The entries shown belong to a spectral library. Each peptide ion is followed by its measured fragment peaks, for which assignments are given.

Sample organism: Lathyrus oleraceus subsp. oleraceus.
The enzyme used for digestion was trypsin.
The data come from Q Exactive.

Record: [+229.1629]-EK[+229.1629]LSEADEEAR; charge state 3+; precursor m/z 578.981
112.087 61 imm R-17
115.087 62
116.071 69
155.126 49
158.093 185 y1-17
170.121 61
173.150 59
175.119 480 y1
186.153 52
217.082 49 int. SE
227.125 59
229.130 84 y2-17
230.170 603 whole tag
241.082 52
245.077 61 int. DE
246.156 561 y2
255.258 582
257.262 599
259.268 847
331.217 121 a1
351.312 49
359.213 198 b1
360.197 79
375.198 105 y3
376.239 73
487.273 165
489.243 71
504.241 298 y4
553.292 57
562.352 76
615.849 45
688.475 89 a2
690.305 104 y6
716.472 123 b2
801.560 98 a3
819.349 54 y7
829.552 86 b3
891.514 54
906.380 124 y8
916.587 115 b4
1017.635 125 a5
1019.468 80 y9
1045.628 274 b5
1073.574 63
1077.572 159
1116.666 138 b6
1222.607 45
1231.693 999 b7
1332.743 91 a8
1335.663 52
1360.736 327 b8
1376.723 74 y10
1408.682 55
1418.680 63
1420.679 57
1426.693 259
1461.787 68 a9
1489.778 144 b9
1560.795 68
1562.784 118
1576.793 212
1578.806 79
1580.809 525
1734.926 539 precursor
Probability correct: 99%

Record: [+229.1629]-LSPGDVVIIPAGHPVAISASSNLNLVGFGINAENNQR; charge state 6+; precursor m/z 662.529
110.072 52 imm H
120.081 153 imm F
143.118 51
158.092 42 y1-17
175.119 69 y1
177.102 51 int. GF-28
183.113 34
185.165 75 int. VI-28
199.180 89
200.139 83 int. NL-28
205.097 41 int. GF
213.160 66 int. VI
228.134 89 int. NL
230.170 85 whole tag
253.248 47
255.256 45
257.261 36
259.268 34
262.118 47 int. GFG
268.166 49 int. PVA
270.108 69 int. PGD
294.120 30
303.177 30 y2
315.259 36 a1
335.182 83
343.254 112 b1
363.177 144 int. PAGH
417.220 47 y3
430.286 223 b2
476.263 30
514.236 32 y4-17
531.264 172 y4
531.304 68
559.298 90 int. PAGHPV
571.294 31
584.360 47 b4
630.335 180
660.306 148 y5
699.387 999 b5
731.342 156 y6
743.419 175
798.455 681 b6
812.438 110
828.359 70 y7-17
830.449 70
845.385 256 y7
883.478 62
897.523 440 b7
901.487 90
958.470 36 y8
970.510 64
988.516 47
1010.608 121 b8
1015.490 119 y9
1039.534 56
1057.545 44
1162.558 33 y10
1171.584 62
1189.595 90
1202.555 45 y11-17
1219.582 183 y11
1302.679 51
1318.650 38 y12
1416.733 34
Probability correct: 99%

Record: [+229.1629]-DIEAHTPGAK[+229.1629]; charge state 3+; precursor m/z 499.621
110.072 888 imm H
136.076 13
155.082 46 int. PG
171.113 15
173.150 22
175.119 20
176.082 42
181.097 14
181.108 35 int. AH-28
186.153 12
188.160 19
193.108 59
209.103 47 int. AH
221.103 13 int. HT-18
226.118 15 int. PGA
230.170 270 whole tag
239.114 38 int. HT
247.197 19
248.114 13
248.181 23
253.248 397
255.257 435
257.261 366
259.267 311
264.146 16
273.212 43
310.151 15 int. AHT
331.188 16
345.197 311 b1
351.311 16
359.212 31
375.211 17
376.276 215 y1
389.168 14
430.286 103 a2
444.262 21
446.272 16
447.313 136 y2
457.299 18
458.281 201 b2
504.334 438 y3
522.276 16
543.336 14
559.329 159 a3
583.375 14 y4-18
586.317 14
587.324 999 b3
601.387 710 y4
612.355 14
630.366 173 a4
658.361 895 b4
702.435 28 y5
712.420 24
765.359 41
767.427 178 a5
795.419 104 b5
821.482 63 y6-18
850.462 100
878.455 15 b6-18
896.467 52 b6
947.515 72
975.509 21 b7-18
1322.714 15
1478.837 45
Probability correct: 99%

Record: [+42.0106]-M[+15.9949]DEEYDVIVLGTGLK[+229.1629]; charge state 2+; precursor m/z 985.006
110.071 82
112.076 37
120.081 95
136.076 112 imm Y
173.150 42
175.108 41
188.304 48
190.053 727 b1
213.160 50 int. VI
217.082 153 int. DE-28
230.170 420 whole tag
241.082 85 b2-64
245.077 771 int. DE
253.246 665
255.251 571
257.265 312
259.093 143 int. EE
259.270 299
272.172 39
275.103 51
279.098 55 int. YD
305.080 362 b2
313.245 47
328.114 63
356.108 174 int. DEE-18
370.124 50 b3-64
374.119 999 int. DEE
374.225 52
376.275 775 y1
378.166 43 int. YDV
379.644 36
390.130 90 int. EYD-18
406.126 61 a3
408.141 75 int. EYD
422.158 40 int. EEY
431.188 41
434.123 378 b3
489.359 200 y2
491.177 48
499.167 48 b4-64
499.560 39
519.174 55
537.184 128 int. DEEY
545.156 68 b4-18
545.380 47
546.381 425 y3
563.165 450 b4
583.777 38
634.200 152
647.430 261 y4
652.209 270
686.442 90 y5-18
695.643 44
704.451 896 y5
726.229 136 b5
817.536 482 y6
823.247 82 b6-18
841.254 128 b6
880.410 63
898.592 66 y7-18
904.403 52
916.604 203 y7
1029.689 124 y8
1440.673 70
Probability correct: 99%

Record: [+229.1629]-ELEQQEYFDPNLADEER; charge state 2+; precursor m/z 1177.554
112.087 22 imm R-17
115.087 22
116.071 36
120.081 30 imm F
136.076 44 imm Y
158.092 62 y1-17
167.081 28
173.150 30
175.119 265 y1
184.108 27 int. PN-28
186.153 27
188.160 25
212.103 164 int. PN
226.118 19
228.134 29 int. NL
230.170 316 whole tag
240.098 55
241.082 22
245.077 29 int. DE
253.247 353
255.254 389
257.262 249
259.269 180
269.125 34
287.135 20 y2-17
304.161 264 y2
325.187 118 int. PNL
331.218 206 a1
351.203 32
351.312 22
359.213 493 b1
396.224 27 int. PNLA
398.166 28
415.195 32 y3-18
433.205 336 y3
444.303 102 a2
472.297 223 b2
511.252 57 int. PNLAD
548.232 21 y4
573.344 92 a3
601.340 299 b3
618.365 35
619.268 42 y5
701.403 85 a4
729.399 198 b4
732.351 30 y6
746.425 60
829.371 38 y7-17
829.466 36 a5
846.399 23 y7
857.454 131 b5
926.425 73 y8-17
943.448 999 y8
958.501 73 a6
969.474 20 b6-17
986.500 176 b6
1121.566 22 a7
1149.561 74 b7
1333.827 19
1411.657 126 b9
1479.678 22
1694.640 32
2091.145 37
2195.341 26
Probability correct: 99%

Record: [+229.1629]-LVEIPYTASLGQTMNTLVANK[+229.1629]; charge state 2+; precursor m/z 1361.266
110.072 12
136.076 11 imm Y
138.055 13
173.149 22
186.088 14 int. GQ
186.153 39
188.160 18
216.097 11 int. NT
229.166 10
230.170 516 whole tag
233.129 39 int. PY-28
235.119 13
253.249 433
255.251 298
257.260 182
259.267 119
261.123 40 int. PY
313.244 17
315.259 164 a1
318.144 16
343.254 357 b1
344.160 52 int. PYT-18
362.170 35 int. PYT
376.275 91 y1
414.328 63 a2
415.198 15
433.209 21 int. PYTA
441.340 17
442.322 300 b2
490.319 98 y2
502.228 22
523.010 11
527.374 15
543.369 157 a3
544.334 14 y3-17
561.356 177 y3
570.365 16
571.365 999 b3
574.280 12
597.302 14
615.313 21
656.455 57 a4
660.421 84 y4
684.449 262 b4
773.508 30 y5
874.555 19 y6
944.565 22 b6
988.600 25 y7
1002.701 16
1203.677 20 b9
1221.672 17
1388.180 17
1709.578 19
1958.350 24
2294.296 23
2304.121 31
2646.825 28
Probability correct: 99%